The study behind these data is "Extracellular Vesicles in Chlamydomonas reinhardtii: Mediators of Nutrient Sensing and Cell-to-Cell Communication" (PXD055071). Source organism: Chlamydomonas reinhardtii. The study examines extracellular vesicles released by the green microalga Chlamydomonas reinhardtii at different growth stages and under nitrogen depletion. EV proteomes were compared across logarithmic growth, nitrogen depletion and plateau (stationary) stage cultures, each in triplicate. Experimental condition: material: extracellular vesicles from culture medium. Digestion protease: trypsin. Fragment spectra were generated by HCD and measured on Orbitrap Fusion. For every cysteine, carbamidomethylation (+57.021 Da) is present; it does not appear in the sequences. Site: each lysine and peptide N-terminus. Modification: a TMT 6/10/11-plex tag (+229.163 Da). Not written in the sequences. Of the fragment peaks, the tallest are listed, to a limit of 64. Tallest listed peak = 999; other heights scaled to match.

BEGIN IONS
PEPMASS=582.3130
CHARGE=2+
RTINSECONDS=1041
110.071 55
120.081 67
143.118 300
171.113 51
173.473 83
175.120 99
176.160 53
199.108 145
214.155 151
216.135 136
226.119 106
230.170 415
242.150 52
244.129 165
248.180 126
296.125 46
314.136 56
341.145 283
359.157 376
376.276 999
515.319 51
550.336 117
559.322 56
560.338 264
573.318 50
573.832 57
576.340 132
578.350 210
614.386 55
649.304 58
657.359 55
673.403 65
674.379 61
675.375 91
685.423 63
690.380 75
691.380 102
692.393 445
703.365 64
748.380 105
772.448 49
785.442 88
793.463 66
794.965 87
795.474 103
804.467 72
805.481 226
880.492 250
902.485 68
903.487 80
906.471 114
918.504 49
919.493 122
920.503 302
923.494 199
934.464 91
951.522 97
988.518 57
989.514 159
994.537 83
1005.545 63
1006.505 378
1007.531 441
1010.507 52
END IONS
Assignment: WVVASCGR - high, 90%
Calculated monoisotopic mass: 1162.6120 Da | Mass error: -0.5 ppm | Matched intensity: 12% | Bond coverage: 6 of 7 | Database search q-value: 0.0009 | Protein match: Uncharacterized protein (CHLRE_16g657550v5, A0A2K3CTA4) | Measured neutral mass: 1162.611 Da | Order taken from the database: C6-G7
Peak annotations: whole tag 230.170; b7 989.514; y7 748.380; y1 175.120; b4 685.423; y6 649.304; b3 614.386; b2 515.319; p-H2O^2 573.318; b5 772.448